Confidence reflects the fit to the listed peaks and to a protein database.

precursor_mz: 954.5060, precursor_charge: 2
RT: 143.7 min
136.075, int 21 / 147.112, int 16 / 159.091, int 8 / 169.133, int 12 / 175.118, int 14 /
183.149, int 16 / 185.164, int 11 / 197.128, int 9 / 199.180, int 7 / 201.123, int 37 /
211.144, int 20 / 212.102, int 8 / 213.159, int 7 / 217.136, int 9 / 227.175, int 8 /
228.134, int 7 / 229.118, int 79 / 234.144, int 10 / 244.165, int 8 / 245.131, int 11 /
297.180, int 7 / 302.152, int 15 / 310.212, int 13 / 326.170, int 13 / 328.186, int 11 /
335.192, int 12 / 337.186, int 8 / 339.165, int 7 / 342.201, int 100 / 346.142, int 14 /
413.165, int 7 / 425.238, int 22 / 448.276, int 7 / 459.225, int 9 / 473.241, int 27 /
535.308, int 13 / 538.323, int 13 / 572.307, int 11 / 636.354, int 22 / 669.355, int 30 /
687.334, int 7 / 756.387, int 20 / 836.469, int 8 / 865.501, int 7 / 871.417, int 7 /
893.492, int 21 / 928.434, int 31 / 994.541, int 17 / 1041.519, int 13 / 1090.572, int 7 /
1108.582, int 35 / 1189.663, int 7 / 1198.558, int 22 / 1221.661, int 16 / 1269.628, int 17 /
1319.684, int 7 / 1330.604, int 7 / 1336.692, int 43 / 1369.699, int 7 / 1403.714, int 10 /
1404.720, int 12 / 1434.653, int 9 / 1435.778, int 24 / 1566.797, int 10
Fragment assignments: {"147.112": "y1 +K", "234.144": "y2 +S", "335.192": "y3 +T", "448.276": "y4 +L", "535.308": "y5 +S", "636.354": "y6 +T", "836.469": "y8 +SI", "893.492": "y9 +G", "994.541": "y10 +T", "1108.582": "y11 +N", "1221.661": "y12 +I", "1336.692": "y13 +D", "1566.797": "y15 +MV", "229.118": "b2 +DL", "342.201": "b3 +L", "473.241": "b4 +M", "572.307": "b5 +V", "687.334": "b6 +D", "1090.572": "y11-H2O", "201.123": "a2", "199.180": "internal LL-CO", "217.136": "internal LM-CO", "227.175": "internal LL", "228.134": "internal IN", "245.131": "internal LM", "328.186": "internal VDI", "346.142": "internal MVD", "459.225": "internal LMVD"}
Peptide candidates:
1) DLLMVDINTGSITSLTSK [very high, 99%]
Modifications: none | Explained intensity: 55% | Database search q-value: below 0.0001 | Source protein: Acylamino-acid-releasing enzyme (apeh, A0A671UZN5) | Neutral mass: 1906.997 Da | Residues the ladder does not order: D1-L2, S11-I12

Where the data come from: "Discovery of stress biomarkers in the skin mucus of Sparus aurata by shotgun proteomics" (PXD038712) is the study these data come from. Sample origin: Sparus aurata. Sample details: material: skin mucus; treatment: repeated net-handling. Cleaved with trypsin. Recorded on Q Exactive.